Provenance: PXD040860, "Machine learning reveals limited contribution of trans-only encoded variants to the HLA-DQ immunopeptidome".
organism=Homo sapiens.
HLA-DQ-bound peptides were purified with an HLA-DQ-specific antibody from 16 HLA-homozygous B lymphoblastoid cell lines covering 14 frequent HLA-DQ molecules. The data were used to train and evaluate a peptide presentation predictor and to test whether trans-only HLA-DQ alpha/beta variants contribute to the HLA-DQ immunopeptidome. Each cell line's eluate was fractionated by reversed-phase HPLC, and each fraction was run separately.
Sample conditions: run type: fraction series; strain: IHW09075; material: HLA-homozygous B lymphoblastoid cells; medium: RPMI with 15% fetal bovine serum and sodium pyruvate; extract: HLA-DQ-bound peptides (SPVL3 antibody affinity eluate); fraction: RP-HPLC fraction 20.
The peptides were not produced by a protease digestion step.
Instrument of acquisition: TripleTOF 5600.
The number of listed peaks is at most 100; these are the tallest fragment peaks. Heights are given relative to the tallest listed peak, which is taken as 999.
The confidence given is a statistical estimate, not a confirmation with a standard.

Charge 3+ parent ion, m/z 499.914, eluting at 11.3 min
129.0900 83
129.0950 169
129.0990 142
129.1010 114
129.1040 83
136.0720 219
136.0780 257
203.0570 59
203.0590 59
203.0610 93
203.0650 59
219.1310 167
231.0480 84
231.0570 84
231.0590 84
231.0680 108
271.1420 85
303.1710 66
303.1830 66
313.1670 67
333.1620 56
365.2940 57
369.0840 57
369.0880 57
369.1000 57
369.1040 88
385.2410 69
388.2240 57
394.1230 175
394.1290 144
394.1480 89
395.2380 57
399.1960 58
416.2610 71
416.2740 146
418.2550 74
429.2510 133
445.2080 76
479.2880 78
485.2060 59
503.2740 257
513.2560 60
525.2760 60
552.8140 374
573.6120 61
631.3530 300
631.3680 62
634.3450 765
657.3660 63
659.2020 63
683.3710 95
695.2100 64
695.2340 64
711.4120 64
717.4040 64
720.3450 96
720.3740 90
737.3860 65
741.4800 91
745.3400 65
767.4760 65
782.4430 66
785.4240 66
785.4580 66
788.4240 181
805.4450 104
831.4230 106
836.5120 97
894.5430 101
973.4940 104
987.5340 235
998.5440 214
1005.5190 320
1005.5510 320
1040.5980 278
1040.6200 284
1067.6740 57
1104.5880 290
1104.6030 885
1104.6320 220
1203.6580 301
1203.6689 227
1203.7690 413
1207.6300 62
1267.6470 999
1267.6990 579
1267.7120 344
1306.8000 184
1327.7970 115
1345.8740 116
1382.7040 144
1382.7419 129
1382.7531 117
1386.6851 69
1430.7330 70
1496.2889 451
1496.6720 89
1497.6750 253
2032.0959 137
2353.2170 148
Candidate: DDYVRAM(ox)TNLRQ (prob. 0.99)
Modified residues: oxidation on M7
Calculated monoisotopic mass: 1496.7042 Da
Protein match: Serotransferrin (TF, Q29443)
Residues: 678-689
Species: Bos taurus
Observed mass: 1496.720 Da
Order not shown by the fragments: R5-A6, T8-N9, R11-Q12
Fragment matches: imm. Y 136.08, a2+ 203.07, b2+ 231.06, y2+ 303.18, b3+ 394.12, y3+ 416.26, y8++ 503.27, y9++ 552.81, y5+ 631.35, y10++ 634.35, b6+ 720.35, y7-CH4SO+ 785.42, y7-H2O+ 831.42, y8-H2O+ 987.53, y8+ 1005.52, y9-CH4SO+ 1040.60, y9+ 1104.59, y10-CH4SO+ 1203.66, y10+ 1267.65, y11+ 1382.70